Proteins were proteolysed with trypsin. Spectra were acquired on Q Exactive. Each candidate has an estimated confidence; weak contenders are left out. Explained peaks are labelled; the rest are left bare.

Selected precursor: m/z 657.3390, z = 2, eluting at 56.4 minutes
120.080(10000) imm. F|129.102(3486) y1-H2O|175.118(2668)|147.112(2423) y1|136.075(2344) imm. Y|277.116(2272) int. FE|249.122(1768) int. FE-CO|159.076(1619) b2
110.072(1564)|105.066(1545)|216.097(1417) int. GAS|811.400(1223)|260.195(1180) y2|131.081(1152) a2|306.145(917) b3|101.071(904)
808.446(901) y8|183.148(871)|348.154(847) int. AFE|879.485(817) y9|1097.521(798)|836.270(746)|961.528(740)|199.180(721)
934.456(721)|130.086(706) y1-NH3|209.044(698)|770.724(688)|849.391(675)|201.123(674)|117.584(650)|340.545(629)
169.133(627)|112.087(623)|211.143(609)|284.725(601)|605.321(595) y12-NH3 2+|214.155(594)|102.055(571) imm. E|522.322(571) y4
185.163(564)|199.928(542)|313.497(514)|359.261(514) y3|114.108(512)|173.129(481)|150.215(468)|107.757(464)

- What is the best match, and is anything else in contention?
  SAFEAGASAYVLK
Certainty: very high, 99%